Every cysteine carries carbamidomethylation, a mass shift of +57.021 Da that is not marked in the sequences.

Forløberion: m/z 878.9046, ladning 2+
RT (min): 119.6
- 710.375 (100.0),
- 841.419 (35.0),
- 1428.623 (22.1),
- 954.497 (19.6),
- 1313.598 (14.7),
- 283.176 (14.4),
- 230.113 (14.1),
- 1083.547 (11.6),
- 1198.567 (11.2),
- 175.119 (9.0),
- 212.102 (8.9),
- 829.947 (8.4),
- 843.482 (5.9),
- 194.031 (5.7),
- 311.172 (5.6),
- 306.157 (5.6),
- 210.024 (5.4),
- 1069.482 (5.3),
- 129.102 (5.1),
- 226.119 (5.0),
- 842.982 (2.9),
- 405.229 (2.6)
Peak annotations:
mz,ion
175.119,y1
212.102,b3-18
230.113,b3
306.157,y2
311.172,b4-18
405.229,y3
710.375,y6
841.419,y7
954.497,y8
1083.547,y9
1198.567,y10
1313.598,y11
1428.623,y12
Proposed peptides:
* AGTVDDDELMPAHVMR - firm
Calculated monoisotopic mass: 1755.7920 Da | Backbone bonds with an ion: 11 of 15 | Precursor neutral mass: 1755.795 Da

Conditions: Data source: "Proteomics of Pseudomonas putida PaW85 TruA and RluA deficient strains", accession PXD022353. organism=Pseudomonas putida KT2440. The sample: strain: PaW85 (KT2440 isogenic); material: whole cells; genotype: truA deletion; medium: M9 glucose + casamino acids; time: mid-log phase. enzyme=trypsin. Spectra were acquired on LTQ Orbitrap XL.